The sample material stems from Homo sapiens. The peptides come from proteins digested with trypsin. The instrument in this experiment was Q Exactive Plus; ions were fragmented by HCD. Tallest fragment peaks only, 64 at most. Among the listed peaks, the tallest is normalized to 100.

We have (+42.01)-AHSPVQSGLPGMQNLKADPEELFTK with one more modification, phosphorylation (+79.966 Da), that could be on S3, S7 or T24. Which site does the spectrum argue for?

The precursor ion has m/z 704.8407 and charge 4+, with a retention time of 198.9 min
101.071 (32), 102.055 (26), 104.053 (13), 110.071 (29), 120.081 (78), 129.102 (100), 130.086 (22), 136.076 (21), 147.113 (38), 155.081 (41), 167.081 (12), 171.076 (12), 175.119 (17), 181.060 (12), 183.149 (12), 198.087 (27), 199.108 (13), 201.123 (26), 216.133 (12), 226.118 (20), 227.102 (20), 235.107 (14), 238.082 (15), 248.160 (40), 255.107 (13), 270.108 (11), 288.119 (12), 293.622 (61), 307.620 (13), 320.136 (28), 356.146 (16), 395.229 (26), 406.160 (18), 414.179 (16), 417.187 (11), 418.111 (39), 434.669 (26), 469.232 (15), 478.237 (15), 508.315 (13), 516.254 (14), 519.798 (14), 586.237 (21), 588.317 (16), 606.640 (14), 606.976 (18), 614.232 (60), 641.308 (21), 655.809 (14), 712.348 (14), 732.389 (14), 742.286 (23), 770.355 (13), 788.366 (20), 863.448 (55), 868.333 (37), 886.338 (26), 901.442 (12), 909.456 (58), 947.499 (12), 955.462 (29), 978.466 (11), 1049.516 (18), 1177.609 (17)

The site of modification is S3; the peptide is (+42.01)-AHS(+79.97)PVQSGLPGMQNLKADPEELFTK. The fragment evidence, b3+ at 418.111, b5+ at 614.232 and b6+ at 742.286, agrees with S3 but not with S7. Modification at S3 explains b5+ at 614.232, y7+ at 863.448 and y16++ at 909.456; modification at T24 does not.

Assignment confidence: very high, 99%
Marked peaks: 129.10 y1-H2O+; 120.08 immonium F; 614.23 b5+; 909.46 y16++; 863.45 y7+; 155.08 internal PG; 248.16 y2+; 418.11 b3+; 147.11 y1+; 868.33 b8-H2O+; 101.07 immonium Q; 110.07 immonium H; 320.14 b3-H3PO4+; 102.06 immonium E; 434.67 b8-H2O++; 395.23 y3+; 886.34 b8+; 742.29 b6+; 130.09 y1-NH3+; 641.31 internal PGMQNL; 586.24 a5+; 227.10 internal PE; 788.37 b8-H3PO4+; 406.16 b7-H2O++; 1049.52 y9+; 606.98 y16+++ M+1; 1177.61 y10+; 414.18 internal PGMQ; 356.15 internal PEE; 469.23 internal PEEL; 606.64 y16+++; 516.25 b5-H3PO4+; 104.05 immonium M; 199.11 internal PE-CO; 508.32 y4+; 307.62 b5++; 901.44 b9-H3PO4+; 417.19 b4-H3PO4+